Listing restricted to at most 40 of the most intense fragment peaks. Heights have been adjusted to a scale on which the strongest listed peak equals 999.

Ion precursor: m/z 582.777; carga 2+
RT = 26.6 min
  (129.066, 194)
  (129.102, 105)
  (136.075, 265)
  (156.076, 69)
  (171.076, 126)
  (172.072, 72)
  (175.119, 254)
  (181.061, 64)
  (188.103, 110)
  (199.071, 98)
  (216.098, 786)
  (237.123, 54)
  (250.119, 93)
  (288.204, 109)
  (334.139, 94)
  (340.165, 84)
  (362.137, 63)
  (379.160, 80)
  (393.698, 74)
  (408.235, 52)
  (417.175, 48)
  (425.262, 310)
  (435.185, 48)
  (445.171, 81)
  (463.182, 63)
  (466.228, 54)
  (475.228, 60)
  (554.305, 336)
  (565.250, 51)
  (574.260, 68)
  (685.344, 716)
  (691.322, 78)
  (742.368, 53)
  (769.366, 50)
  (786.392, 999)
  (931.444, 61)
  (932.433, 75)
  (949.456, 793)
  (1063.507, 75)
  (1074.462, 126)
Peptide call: TNYTMEHIR (99%)
Mods: none
Molecular formula: C49H77N15O16S
Intensity explained: 79%
Neutral mass: 1163.539 Da
Peak identities: 136.075: imm. Y | 175.119: y1 | 188.103: a2 | 199.071: b2-NH3 | 216.098: b2 | 288.204: y2 | 362.137: b3-NH3 | 379.160: b3 | 393.698: y6(2+) | 408.235: y3-NH3 | 425.262: y3 | 463.182: b4-NH3 | 466.228: y7-H2O(2+) | 475.228: y7(2+) | 554.305: y4 | 574.260: parent-NH3(2+) | 685.344: y5 | 769.366: y6-NH3 | 786.392: y6 | 931.444: y7-H2O | 932.433: y7-NH3 | 949.456: y7 | 1063.507: y8

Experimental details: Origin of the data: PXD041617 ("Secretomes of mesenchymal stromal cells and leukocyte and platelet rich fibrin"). The sample under study is from Homo sapiens. Recorded for this sample: material: L-PRF conditioned medium; extract: conditioned medium, 3 kDa ultrafiltration. Digestion was done with trypsin. MS instrument: LTQ Orbitrap Elite | fragmentation: HCD.